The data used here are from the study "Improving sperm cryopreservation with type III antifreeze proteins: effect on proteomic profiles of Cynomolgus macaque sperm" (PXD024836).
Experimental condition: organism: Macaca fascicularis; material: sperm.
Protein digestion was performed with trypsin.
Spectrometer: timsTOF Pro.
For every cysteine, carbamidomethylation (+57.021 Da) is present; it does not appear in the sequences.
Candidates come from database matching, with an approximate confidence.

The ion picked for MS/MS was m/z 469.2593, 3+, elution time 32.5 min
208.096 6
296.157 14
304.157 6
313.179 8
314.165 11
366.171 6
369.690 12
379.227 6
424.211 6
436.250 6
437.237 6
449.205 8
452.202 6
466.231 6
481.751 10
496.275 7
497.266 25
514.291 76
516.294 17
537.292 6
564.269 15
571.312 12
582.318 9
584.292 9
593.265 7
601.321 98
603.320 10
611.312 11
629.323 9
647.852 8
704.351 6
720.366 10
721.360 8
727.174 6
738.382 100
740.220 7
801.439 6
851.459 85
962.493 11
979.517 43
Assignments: 296.157 b3-H2O, 304.157 y2, 313.179 internal-ALQ, 314.165 b3, 369.690 y6(2+), 466.231 internal-QLHS, 481.751 y8-NH3(2+), 496.275 y4-H2O, 497.266 y4-NH3, 514.291 y4, 537.292 b5-H2O, 582.318 y10(2+), 584.292 y5-NH3, 601.321 y5, 720.366 y6-H2O, 738.382 y6, 851.459 y7, 962.493 y8-NH3, 979.517 y8
Proposed sequence: LEALQLHSPIER 99%
PTMs: none
Molecular formula: C62H104N18O19
Calculated mass: 1404.7725 Da
Matched intensity: 76%
Bonds covered: 8 of 11
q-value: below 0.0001
Neutral mass: 1404.756 Da
Order not fixed by the main ion series: L1-E2, P9-I10, E11-R12